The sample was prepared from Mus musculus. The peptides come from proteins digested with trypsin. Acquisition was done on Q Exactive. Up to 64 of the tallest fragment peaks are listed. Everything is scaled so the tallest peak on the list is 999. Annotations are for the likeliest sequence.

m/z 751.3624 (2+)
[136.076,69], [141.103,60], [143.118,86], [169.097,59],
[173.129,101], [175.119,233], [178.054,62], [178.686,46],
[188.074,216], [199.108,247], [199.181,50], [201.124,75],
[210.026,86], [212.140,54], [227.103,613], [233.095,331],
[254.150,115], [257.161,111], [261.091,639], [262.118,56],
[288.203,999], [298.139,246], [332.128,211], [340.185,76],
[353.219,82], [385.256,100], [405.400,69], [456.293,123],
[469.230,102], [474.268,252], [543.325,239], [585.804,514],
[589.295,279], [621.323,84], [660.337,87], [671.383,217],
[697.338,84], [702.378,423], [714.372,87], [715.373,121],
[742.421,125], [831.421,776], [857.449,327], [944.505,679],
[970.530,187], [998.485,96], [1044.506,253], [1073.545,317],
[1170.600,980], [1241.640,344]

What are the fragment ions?
141.103 int. AP-28, 169.097 int. AP, 175.119 y1, 199.108 int. PE-28, 227.103 int. PE, 233.095 a2, 261.091 b2, 288.203 y2, 298.139 int. EAP, 332.128 b3, 340.185 int. PEI, 469.230 int. PEIE, 474.268 y4, 585.804 y10^2, 589.295 y5, 621.323 y11^2, 697.338 int. PEIELD, 702.378 y6, 831.421 y7, 944.505 y8, 1073.545 y9, 1170.600 y10, 1241.640 y11

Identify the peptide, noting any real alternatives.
{"MEAPEIELDADLR": "near certain"}

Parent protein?
Titin (Ttn, A2ASS6), residues 26891 to 26903.

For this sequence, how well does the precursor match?
The calculated m/z is 751.3638, so the error is -1.8 ppm.

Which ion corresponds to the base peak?
For m/z 288.203, the assignment is y2: the last 2 residues (LR), charge 1+.